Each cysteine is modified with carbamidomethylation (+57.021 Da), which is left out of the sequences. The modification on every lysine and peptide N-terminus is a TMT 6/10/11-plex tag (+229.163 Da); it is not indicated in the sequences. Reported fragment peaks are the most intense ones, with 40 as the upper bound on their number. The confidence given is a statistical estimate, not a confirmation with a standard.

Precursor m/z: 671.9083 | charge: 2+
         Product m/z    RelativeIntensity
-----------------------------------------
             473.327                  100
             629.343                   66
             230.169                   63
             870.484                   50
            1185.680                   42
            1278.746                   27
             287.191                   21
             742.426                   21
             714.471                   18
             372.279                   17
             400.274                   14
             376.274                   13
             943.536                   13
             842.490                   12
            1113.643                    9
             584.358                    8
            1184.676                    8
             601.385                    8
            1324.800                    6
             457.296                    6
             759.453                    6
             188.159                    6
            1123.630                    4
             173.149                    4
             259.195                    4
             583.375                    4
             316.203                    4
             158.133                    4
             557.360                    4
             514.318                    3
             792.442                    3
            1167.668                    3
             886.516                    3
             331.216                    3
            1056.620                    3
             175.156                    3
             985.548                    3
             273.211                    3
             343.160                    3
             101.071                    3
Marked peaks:
mz,ion
376.274,y1 +K
473.327,y2 +P
601.385,y3 +Q
714.471,y4 +I
886.516,y6 +GD
943.536,y7 +G
1056.620,y8 +I
287.191,b1 +G
400.274,b2 +I
457.296,b3 +G
514.318,b4 +G
629.343,b5 +D
742.426,b6 +I
870.484,b7 +Q
583.375,y3-H2O
584.358,y3-NH3
259.195,a1
372.279,a2
842.490,a7
343.160,int. IGGD
101.071,Q immonium
230.169,intact tag
Sequence: GIGGDIQPK
Confidence: 99%
Bonds covered: 8 of 8
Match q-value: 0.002
Source protein: 60S ribosomal protein L7a (NEMVEDRAFT_v1g236492, A7RN14)
Protein positions: 40-48
Measured neutral mass: 1341.802 Da
Specificity: one end was not made by the enzyme

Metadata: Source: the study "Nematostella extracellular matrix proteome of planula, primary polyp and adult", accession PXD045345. Species sampled: Nematostella vectensis. The sample: material: decellularized mesoglea (extracellular matrix). Enzyme used for proteolysis: trypsin. Instrument of acquisition: Q Exactive.